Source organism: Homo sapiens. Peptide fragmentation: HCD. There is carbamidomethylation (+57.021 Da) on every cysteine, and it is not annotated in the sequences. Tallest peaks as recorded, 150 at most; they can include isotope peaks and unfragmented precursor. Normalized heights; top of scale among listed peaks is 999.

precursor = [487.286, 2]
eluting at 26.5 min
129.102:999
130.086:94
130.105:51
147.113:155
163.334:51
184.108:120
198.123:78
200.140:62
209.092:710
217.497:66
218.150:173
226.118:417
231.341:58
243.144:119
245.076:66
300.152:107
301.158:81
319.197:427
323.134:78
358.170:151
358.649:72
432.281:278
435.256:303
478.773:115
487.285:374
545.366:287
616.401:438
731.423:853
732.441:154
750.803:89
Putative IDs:
1) NKDAIITAK [0.99]
Calculated monoisotopic mass: 972.5604 Da
Explained intensity: 71%
Bond coverage: 7 of 8
Protein match: Fructose-1,6-bisphosphatase isozyme 2 (FBP2, O00757)
Location: 100-108
Protein's organism: Homo sapiens
Order taken from the database: N1-K2
Annotation: 129.102: y1-H2O, 130.086: y1-NH3, 130.105: y1-H2O 13C, 147.113: y1, 200.140: y2-H2O, 218.150: y2, 226.118: b2-NH3, 243.144: b2, 319.197: y3, 358.170: b3, 432.281: y4, 478.773: precursor-NH3^2, 487.285: precursor^2, 545.366: y5, 616.401: y6, 731.423: y7